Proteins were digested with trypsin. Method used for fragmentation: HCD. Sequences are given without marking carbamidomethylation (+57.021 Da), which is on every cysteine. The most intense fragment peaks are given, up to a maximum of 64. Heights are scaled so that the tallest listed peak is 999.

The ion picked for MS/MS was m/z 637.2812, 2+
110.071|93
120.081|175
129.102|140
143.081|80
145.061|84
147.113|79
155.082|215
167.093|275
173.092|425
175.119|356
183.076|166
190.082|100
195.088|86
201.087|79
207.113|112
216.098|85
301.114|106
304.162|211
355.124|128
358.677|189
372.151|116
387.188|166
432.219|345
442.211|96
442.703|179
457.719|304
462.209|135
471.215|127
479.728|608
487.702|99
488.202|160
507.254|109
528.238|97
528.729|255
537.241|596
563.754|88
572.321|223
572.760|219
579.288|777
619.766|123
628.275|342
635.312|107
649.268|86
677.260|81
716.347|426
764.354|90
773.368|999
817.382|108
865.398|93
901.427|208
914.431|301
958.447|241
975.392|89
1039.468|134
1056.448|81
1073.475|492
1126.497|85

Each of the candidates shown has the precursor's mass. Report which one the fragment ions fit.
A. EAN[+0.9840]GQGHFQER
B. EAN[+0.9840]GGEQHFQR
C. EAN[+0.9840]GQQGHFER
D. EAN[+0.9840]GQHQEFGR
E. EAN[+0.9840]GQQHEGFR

Final answer: A, EAN[+0.9840]GQGHFQER. Counting the matched b and y ions gives 15 for A, 8 for B, 11 for C, 10 for D and 10 for E.

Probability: 0.99
Fragment matches: 110.07 imm. H | 120.08 imm. F | 167.09 internal-GH-CO | 173.09 a2+ | 175.12 y1+ | 183.08 b2-H2O+ | 195.09 internal-GH | 201.09 b2+ | 301.11 internal-N[+0.9840]GQ | 304.16 y2+ | 355.12 b4-H2O+ | 358.68 y5++ | 372.15 internal-AN[+0.9840]GQ | 387.19 y6++ | 432.22 y3+ | 442.21 y7-H2O++ | 442.70 y7-NH3++ | 471.22 y8-NH3++ | 479.73 y8++ | 528.24 y9-H2O++ | 528.73 y9-NH3++ | 537.24 y9++ | 563.75 y10-H2O++ | 572.76 y10++ | 579.29 y4+ | 628.28 prec-H2O++ | 677.26 b7-H2O+ | 716.35 y5+ | 773.37 y6+ | 901.43 y7+ | 958.45 y8+ | 1056.45 y9-NH3+ | 1073.48 y9+ | 1126.50 y10-H2O+